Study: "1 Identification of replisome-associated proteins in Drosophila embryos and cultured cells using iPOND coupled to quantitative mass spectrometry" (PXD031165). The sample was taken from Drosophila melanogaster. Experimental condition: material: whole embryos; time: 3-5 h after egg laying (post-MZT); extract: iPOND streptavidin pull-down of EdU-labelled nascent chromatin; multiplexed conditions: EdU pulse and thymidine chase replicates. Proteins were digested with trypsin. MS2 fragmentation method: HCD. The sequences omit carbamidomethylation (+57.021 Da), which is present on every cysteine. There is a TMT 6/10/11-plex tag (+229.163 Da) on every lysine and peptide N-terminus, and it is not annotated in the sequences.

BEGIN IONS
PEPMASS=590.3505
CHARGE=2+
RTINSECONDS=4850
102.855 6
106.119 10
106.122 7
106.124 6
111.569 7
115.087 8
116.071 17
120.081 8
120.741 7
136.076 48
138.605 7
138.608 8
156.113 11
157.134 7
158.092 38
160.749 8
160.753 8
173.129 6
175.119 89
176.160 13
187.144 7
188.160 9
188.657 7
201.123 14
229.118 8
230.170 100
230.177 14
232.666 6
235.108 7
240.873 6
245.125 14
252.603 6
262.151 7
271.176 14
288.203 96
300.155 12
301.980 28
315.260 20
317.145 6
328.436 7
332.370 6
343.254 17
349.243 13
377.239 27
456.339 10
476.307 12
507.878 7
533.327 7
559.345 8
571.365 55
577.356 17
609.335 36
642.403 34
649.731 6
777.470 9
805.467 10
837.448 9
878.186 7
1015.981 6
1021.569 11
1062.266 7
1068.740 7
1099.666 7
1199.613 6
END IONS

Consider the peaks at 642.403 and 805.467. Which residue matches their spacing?
gap=163.064; residue=tyrosine (Y); residue mass=163.063

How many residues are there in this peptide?
8 residues long.

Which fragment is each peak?
y1 at 175.119 | y2 at 262.151 | y5 at 609.335 | y7 at 837.448 | b1 at 343.254 | b2 at 456.339 | b3 at 571.365 | b4 at 642.403 | b5 at 805.467 | y1-NH3 at 158.092 | y2-NH3 at 245.125 | a1 at 315.260 | a5 at 777.470 | internal IDA at 300.155 | Imm-Y at 136.076 | whole tag at 230.170

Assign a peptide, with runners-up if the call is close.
{"LIDAYLSR": "99%"}

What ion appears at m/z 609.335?
m/z 609.335 is identified as y5, representing the last 5 residues (AYLSR), charge 1+.

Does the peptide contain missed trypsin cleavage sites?
There are none.

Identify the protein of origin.
Shattered (shtd, Q9VXV3), residues 1889 to 1896.

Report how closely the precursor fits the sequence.
The m/z calculates to 590.3504, so the error is +0.2 ppm.